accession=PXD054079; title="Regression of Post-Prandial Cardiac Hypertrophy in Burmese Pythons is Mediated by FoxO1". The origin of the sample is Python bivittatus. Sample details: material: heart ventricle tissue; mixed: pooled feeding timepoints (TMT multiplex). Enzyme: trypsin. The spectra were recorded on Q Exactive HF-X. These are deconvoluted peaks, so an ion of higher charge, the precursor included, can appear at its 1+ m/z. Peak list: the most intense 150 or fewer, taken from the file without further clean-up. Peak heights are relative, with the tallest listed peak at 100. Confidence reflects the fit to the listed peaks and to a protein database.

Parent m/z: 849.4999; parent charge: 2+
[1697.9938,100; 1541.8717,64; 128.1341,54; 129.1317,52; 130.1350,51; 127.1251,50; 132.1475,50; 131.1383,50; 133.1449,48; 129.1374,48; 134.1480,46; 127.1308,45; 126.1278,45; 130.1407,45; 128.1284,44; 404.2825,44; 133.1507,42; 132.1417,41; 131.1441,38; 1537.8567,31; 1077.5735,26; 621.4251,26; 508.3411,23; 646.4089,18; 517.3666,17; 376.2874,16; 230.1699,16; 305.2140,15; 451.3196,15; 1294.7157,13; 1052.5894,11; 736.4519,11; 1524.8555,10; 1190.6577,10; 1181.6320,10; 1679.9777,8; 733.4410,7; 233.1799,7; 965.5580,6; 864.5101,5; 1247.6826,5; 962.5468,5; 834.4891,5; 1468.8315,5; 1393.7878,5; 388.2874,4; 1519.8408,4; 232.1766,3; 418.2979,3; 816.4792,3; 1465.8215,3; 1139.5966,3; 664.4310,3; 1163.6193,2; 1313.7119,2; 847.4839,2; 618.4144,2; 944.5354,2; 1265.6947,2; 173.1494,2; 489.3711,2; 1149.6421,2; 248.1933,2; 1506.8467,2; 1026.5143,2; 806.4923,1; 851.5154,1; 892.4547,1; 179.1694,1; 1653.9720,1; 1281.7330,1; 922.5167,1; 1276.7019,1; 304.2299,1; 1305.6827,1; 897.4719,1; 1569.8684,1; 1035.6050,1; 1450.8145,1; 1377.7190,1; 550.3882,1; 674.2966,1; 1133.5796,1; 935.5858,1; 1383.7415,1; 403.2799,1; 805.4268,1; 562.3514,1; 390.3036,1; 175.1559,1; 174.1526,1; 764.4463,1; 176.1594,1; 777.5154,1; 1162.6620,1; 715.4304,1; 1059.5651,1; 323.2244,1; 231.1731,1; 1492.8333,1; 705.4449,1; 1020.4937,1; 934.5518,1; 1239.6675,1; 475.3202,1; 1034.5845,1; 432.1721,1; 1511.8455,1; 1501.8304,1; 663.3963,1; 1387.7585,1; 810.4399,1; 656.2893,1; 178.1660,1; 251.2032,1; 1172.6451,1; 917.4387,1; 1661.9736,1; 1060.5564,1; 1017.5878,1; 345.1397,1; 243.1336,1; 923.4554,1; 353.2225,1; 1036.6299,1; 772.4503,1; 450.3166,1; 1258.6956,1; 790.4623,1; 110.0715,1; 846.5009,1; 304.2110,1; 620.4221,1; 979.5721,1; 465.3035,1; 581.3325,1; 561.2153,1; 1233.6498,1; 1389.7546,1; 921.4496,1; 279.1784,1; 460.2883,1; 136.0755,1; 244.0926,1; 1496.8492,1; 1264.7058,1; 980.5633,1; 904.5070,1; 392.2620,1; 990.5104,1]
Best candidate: [+304.2071]-VIESTQDLGK[+304.2071]
How sure: 99%
Modified residues: a TMTpro tag on the N-terminus and a TMTpro tag on K10
Formula: C62[13C]14H130N14[15N]4O24
Calculated monoisotopic mass: 1696.9856 Da
Share of listed intensity explained: 83%
Protein: Spectrin beta chain, erythrocytic-like (LOC103067093, A0A9F2WA83)
Location: 697-706
Taxon: Python bivittatus
Residues whose order the peaks leave open: none
Fragment annotation:
451.3196 → y1
508.3411 → y2
621.4251 → y3
736.4519 → y4
864.5101 → y5
965.5580 → y6
1052.5894 → y7
1181.6320 → y8
1294.7157 → y9
404.2825 → b1
517.3666 → b2
646.4089 → b3
733.4410 → b4
834.4891 → b5
962.5468 → b6
1077.5735 → b7
1190.6577 → b8
1247.6826 → b9
846.5009 → y5-H2O
847.4839 → y5-NH3
1034.5845 → y7-H2O
1163.6193 → y8-H2O
1276.7019 → y9-H2O
715.4304 → b4-H2O
816.4792 → b5-H2O
944.5354 → b6-H2O
1059.5651 → b7-H2O
1172.6451 → b8-H2O
376.2874 → a1
489.3711 → a2
618.4144 → a3
705.4449 → a4
806.4923 → a5
934.5518 → a6
1162.6620 → a8
1697.9938 → prec
243.1336 → internal IE
244.0926 → internal QD
345.1397 → internal TQD
432.1721 → internal STQD
305.2140 → intact tag
126.1278 → reporter
127.1251 → reporter
127.1308 → reporter
128.1284 → reporter
128.1341 → reporter
129.1317 → reporter
129.1374 → reporter
130.1350 → reporter
130.1407 → reporter
131.1383 → reporter
131.1441 → reporter
132.1417 → reporter
132.1475 → reporter
133.1449 → reporter
133.1507 → reporter
134.1480 → reporter